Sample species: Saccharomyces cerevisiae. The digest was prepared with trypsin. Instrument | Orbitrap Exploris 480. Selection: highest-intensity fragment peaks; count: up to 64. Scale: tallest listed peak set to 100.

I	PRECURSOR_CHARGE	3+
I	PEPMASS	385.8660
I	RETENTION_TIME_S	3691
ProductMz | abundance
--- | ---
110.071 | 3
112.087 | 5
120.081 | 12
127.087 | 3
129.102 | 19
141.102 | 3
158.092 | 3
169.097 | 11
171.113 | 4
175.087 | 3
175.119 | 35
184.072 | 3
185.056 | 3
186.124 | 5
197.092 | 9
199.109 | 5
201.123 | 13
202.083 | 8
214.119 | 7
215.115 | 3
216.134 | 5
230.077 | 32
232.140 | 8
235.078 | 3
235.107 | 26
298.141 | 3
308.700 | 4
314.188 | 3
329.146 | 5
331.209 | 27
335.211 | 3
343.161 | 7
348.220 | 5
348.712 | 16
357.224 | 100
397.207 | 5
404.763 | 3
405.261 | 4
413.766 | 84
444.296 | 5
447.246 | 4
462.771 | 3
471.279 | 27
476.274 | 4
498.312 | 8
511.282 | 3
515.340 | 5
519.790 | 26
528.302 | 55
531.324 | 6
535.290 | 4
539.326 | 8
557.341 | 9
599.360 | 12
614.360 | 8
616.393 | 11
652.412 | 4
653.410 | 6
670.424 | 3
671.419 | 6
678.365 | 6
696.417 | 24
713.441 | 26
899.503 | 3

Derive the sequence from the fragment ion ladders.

Precursor: m/z 385.8660; charge: 3+; neutral mass: 1154.576 Da.

y ladder, starting at 19.018 for water plus a proton, read from the C-terminus:
y1 175.119: +156.101 = R
y2 232.140: +57.021 = G
y3 331.209: +99.069 = V
y4 444.296: +113.087 = L/I
y5 531.324: +87.028 = S
y6 678.365: +147.041 = M(+15.99)
From: last y ion; to: whole peptide (MH+); difference: 477.22 = unidentified residues

So far the sequence reads (477.22 Da)M[+15.9949]SLVGR, with masses in place of the unread parts. Each L may be isoleucine.

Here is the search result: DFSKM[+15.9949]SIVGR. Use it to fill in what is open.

DFSK weighs 477.222, for the gap of 477.22.
Its calculated mass is 1154.575 Da, and the precursor gives 1154.576.

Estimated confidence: confident
Labelled peaks: 175.119 y1, 331.209 y3, 235.107 a2, 120.081 immonium F, 614.360 y6-CH4SO, 232.140 y2, 678.365 y6, 531.324 y5, 112.087 immonium R-NH3, 444.296 y4, 447.246 y8(2+), 158.092 y1-NH3, 215.115 y2-NH3